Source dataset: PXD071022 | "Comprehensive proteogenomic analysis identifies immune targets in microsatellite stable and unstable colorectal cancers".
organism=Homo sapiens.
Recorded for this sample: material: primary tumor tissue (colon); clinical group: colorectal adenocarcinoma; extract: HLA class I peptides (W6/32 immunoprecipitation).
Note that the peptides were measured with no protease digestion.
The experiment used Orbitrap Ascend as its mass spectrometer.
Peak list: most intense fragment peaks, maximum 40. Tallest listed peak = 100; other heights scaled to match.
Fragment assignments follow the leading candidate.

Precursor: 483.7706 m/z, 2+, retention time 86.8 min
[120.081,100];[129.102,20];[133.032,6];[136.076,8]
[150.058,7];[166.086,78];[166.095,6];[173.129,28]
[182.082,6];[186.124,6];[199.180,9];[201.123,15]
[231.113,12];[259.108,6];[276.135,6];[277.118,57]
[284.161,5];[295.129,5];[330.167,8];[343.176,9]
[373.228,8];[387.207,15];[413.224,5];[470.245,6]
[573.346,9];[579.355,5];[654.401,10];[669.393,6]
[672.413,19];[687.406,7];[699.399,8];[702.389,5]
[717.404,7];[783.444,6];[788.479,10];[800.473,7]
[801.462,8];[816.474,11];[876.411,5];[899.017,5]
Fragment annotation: immonium F 120.081, y1 166.086, internal-VT-CO 173.129, internal-VT 201.123, y2-H2O 277.118, y2 295.129, internal-TVE 330.167, b3 373.228, b5 573.346, b6-H2O 654.401, b6 672.413, b7-H2O 783.444, b7 801.462
Sequences that fit:
- IKMVTVEF, fairly confident
Modified residues: none; Formula: C45H75N9O12S; Bond coverage: 4 of 7; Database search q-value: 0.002; Organism: Homo sapiens; Measured neutral mass: 965.527 Da; Order not fixed by the main ion series: I1-M3, V4-T5